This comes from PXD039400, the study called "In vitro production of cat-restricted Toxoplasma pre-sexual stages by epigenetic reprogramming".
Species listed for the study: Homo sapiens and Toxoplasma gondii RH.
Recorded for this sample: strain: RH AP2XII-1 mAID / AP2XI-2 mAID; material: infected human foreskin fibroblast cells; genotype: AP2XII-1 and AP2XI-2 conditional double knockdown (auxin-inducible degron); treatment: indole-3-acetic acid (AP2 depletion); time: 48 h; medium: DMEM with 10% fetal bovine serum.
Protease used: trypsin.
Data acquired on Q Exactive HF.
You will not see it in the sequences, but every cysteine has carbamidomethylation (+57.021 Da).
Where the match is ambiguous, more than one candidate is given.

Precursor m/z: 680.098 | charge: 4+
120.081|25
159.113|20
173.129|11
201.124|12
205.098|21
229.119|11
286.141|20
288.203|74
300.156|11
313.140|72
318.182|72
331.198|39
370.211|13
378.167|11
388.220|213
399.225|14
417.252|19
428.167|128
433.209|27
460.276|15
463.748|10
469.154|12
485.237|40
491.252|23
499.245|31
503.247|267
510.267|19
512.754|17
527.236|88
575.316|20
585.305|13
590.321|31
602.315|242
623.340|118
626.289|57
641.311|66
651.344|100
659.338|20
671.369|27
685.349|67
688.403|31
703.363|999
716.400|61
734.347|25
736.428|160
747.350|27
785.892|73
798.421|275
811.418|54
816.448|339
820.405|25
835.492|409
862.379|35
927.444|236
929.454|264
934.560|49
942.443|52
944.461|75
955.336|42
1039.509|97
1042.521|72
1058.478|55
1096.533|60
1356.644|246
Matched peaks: 703.363 y7, 816.448 y8, 503.247 y5, 602.315 y6, 388.220 y4, 785.892 b15-H2O^2+, 318.182 b3, 685.349 y7-H2O, 716.400 b7, 485.237 y5-H2O, 331.198 y3, 688.403 a7, 120.081 imm F, 205.098 b2, 286.141 internal VEG, 417.252 b4, 399.225 internal GIVE, 585.305 b6-H2O, 370.211 y4-H2O, 201.124 internal TV, 229.119 internal VE, 173.129 internal TV-CO, 300.156 internal EGL, 463.748 y9-H2O^2+
Match: FGIVEGLMTTVHAMTANQLTVDGPSK
Est. probability: 0.90
Other contenders: -
Mods: none
Theoretical neutral mass: 2716.3564 Da
Bonds covered: 10 of 25
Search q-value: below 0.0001
Observed mass: 2716.363 Da